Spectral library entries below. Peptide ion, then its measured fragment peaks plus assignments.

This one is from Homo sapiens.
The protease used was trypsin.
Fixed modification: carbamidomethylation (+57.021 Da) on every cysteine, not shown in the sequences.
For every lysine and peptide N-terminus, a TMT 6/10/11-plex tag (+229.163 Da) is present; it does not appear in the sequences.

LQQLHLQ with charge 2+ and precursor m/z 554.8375
```text
101.071 <0.08> [immonium Q]
104.277 <0.01>
110.072 <1.00> [immonium H]
120.081 <0.02>
134.475 <0.01>
135.942 <0.01>
147.051 <0.01>
147.077 <0.13> [y1+]
154.578 <0.01>
175.119 <0.06>
196.323 <0.01>
211.595 <0.02>
223.156 <0.07> [int. LH-CO]
224.758 <0.02>
230.170 <0.10> [whole tag]
251.150 <0.10> [int. LH]
260.162 <0.03> [y2+]
284.773 <0.01>
301.429 <0.01>
315.258 <0.02> [a1+]
343.255 <0.08> [b1+]
393.744 <0.01>
397.219 <0.02> [y3+]
400.277 <0.02>
407.274 <0.01>
411.262 <0.02>
425.258 <0.02> [b5++]
458.349 <0.01>
471.313 <0.22> [b2+]
488.339 <0.06>
559.326 <0.02>
571.377 <0.10> [a3+]
599.371 <0.52> [b3+]
610.710 <0.02>
684.463 <0.09> [a4+]
712.456 <0.44> [b4+]
821.521 <0.02> [a5+]
849.520 <0.02> [b5+]
1093.271 <0.02>
```
ID confidence: 0.95

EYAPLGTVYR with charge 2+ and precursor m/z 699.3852
```text
110.071 <0.14>
136.075 <0.26> [immonium Y]
138.678 <0.10>
145.369 <0.13>
159.263 <0.11>
173.151 <0.12>
175.119 <0.53> [y1+]
185.961 <0.12>
225.546 <0.13>
230.170 <1.00> [whole tag]
321.157 <0.17> [y2-NH3+]
331.219 <0.43> [a1+]
359.213 <0.49> [b1+]
494.279 <0.15> [a2+]
522.273 <0.46> [b2+]
562.521 <0.14>
593.310 <0.70> [b3+]
805.453 <0.27> [y7+]
961.518 <0.14> [b7+]
1039.562 <0.42> [y9+]
1240.626 <0.43>
1242.653 <0.18>
```
ID confidence: 0.99

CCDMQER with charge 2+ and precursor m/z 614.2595
```text
101.299 <0.10>
112.087 <0.13> [immonium R-NH3]
115.087 <0.18>
116.070 <0.09>
120.639 <0.11>
158.091 <0.15> [y1-NH3+]
166.606 <0.10>
175.118 <0.92> [y1+]
182.914 <0.09>
188.489 <0.09>
227.100 <0.10>
230.170 <0.48> [whole tag]
238.616 <0.09>
348.282 <0.10>
390.201 <0.16> [b1+]
518.368 <0.12>
563.263 <0.86> [y4+]
665.261 <1.00> [b3+]
796.294 <0.11> [b4+]
932.633 <0.11>
1069.375 <0.12>
1073.397 <0.38>
```
ID confidence: 0.90

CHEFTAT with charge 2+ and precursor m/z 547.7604
```text
101.071 <0.02>
102.055 <0.47> [y1-H2O+]
110.072 <0.28> [immonium H]
112.088 <0.02>
120.066 <0.16> [y1+]
120.081 <0.57> [immonium F]
132.566 <0.01>
134.785 <0.01>
138.482 <0.01>
145.097 <0.12>
146.080 <0.01>
152.557 <0.01>
158.093 <0.02>
167.093 <0.04>
169.061 <0.02>
173.092 <0.21> [y2-H2O+]
175.119 <0.10>
185.165 <0.09>
186.089 <0.08>
191.102 <0.06> [y2+]
203.117 <0.02>
221.129 <0.05> [int. FT-CO]
230.170 <0.17> [whole tag]
231.114 <0.17> [int. FT-H2O]
234.257 <0.01>
247.197 <0.02>
248.181 <0.34>
249.099 <0.02>
249.124 <0.06> [int. FT]
250.136 <0.49>
259.108 <0.12>
264.133 <0.26>
274.140 <0.06> [y3-H2O+]
302.150 <0.01>
314.659 <0.17>
328.654 <0.53>
342.144 <0.06>
360.156 <0.02>
362.208 <0.10> [a1+]
377.241 <0.01>
379.186 <0.05>
388.191 <0.09>
390.201 <0.42> [b1+]
392.263 <0.02>
396.162 <0.01>
402.191 <0.07> [b4++]
434.703 <0.02>
436.250 <0.06>
443.707 <0.18> [b5-H2O++]
447.233 <0.02>
499.264 <0.20> [a2+]
526.260 <0.02>
527.259 <1.00> [b2+]
628.309 <0.12> [a3+]
656.303 <0.56> [b3+]
775.378 <0.09> [a4+]
803.375 <0.09> [b4+]
876.430 <0.02> [a5+]
886.419 <0.02> [b5-H2O+]
904.409 <0.02> [b5+]
1041.084 <0.01>
```
ID confidence: 0.98